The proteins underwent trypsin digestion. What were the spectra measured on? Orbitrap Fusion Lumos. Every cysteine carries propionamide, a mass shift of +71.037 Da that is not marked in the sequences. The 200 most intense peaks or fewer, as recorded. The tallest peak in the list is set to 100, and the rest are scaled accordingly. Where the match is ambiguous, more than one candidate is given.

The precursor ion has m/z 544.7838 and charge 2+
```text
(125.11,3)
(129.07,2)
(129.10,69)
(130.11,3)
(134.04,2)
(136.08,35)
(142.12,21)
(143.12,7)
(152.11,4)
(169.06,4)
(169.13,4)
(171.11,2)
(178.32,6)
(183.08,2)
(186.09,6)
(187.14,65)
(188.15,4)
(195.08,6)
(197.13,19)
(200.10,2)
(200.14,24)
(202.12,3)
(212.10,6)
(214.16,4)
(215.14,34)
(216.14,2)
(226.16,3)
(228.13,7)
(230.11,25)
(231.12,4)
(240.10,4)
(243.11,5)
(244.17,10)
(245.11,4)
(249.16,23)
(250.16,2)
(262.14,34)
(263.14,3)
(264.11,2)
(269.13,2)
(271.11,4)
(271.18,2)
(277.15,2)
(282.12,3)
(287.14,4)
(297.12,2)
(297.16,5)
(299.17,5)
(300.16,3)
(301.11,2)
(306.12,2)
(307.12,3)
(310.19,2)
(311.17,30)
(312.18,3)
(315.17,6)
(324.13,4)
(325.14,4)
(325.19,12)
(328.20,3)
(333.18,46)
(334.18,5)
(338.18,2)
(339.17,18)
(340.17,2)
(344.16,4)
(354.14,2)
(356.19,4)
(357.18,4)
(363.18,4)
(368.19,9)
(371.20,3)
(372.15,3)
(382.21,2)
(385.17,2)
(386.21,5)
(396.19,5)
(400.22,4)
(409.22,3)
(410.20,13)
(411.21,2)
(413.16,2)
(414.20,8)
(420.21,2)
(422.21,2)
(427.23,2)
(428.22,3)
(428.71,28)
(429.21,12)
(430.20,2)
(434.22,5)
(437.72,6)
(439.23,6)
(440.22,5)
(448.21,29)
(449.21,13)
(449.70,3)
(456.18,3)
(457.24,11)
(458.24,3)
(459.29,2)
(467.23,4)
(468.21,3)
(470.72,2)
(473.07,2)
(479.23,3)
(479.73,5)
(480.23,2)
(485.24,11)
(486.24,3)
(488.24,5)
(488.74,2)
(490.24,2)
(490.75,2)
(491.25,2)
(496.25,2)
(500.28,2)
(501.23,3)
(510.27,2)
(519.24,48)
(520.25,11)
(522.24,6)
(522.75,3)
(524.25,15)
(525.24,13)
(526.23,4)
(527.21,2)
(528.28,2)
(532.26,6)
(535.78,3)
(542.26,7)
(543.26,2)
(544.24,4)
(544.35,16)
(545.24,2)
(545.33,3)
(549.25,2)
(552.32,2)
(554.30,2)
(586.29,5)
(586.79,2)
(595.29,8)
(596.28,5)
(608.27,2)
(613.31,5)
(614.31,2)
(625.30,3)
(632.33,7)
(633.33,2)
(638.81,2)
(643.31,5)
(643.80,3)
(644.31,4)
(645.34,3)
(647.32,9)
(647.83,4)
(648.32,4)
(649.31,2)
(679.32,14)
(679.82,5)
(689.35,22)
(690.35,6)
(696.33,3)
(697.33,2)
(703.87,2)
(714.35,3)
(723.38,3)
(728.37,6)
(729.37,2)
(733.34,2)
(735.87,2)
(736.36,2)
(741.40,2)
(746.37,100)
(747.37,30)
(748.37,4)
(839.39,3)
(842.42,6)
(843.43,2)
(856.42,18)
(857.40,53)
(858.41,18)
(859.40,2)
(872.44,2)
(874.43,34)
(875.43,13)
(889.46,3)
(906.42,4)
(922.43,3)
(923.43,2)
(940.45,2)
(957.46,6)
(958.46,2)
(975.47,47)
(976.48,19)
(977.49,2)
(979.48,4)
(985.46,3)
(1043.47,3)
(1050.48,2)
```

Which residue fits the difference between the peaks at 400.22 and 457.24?
gap=57.02; residue=glycine (G); residue mass=57.02

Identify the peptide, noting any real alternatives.
  ITQGGIADAKD (99%)

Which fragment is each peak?
y1 (134.04), GI-CO internal (143.12), GI internal (171.11), QG internal (186.09), a2 (187.14), a2 iso1 (188.15), b2-H2O (197.13), AK internal (200.14), TQ-CO internal (202.12), TQ-H2O internal (212.10), b2 (215.14), b2 iso1 (216.14), GGI internal (228.13), TQ internal (230.11), QGG internal (243.11), y2-NH3 (245.11), y2 (262.14), y2 iso1 (263.14), TQG-H2O internal (269.13), TQG internal (287.14), GGIA internal (299.17), IAD internal (300.16), y3-H2O (315.17), b3-H2O (325.19), y3 (333.18), y3 iso1 (334.18), TQGG internal (344.16), QGGI internal (356.19), GIAD internal (357.18), b4-H2O (382.21), ADAK internal (386.21), b4 (400.22), y9-H2O²⁺ (428.71), y9-H2O²⁺ iso1 (429.21), y4-H2O (430.20), y9²⁺ (437.72), b5-H2O (439.23), b5-NH3 (440.22), y4 (448.21), y4 iso1 (449.21), b5 (457.24), b5 iso1 (458.24), y10-H2O²⁺ (479.23), y10-NH3²⁺ (479.73), y10-NH3²⁺ iso1 (480.23), y10²⁺ (488.24), y10²⁺ iso1 (488.74), y5-H2O (501.23), y5 (519.24), y5 iso1 (520.25), precursor-H2O²⁺ (535.78), b6-H2O (552.32), y6 (632.33), y6 iso1 (633.33), y7 (689.35), y7 iso1 (690.35), y8-H2O (728.37), y8-H2O iso1 (729.37), y8 (746.37), y8 iso1 (747.37), y8 iso2 (748.37), y9-H2O (856.42), y9-NH3 (857.40), y9-NH3 iso1 (858.41), y9-NH3 iso2 (859.40), y9 (874.43), y9 iso1 (875.43), y10-H2O (957.46), y10-H2O iso1 (958.46), y10 (975.47), y10 iso1 (976.48), y10 iso2 (977.49)

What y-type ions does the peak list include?
y1, y2, y3, y4, y5, y6, y7, y8, y9 and y10.

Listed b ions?
b2, b4 and b5.

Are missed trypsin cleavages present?
No cut occurred after K10, so the count is 1.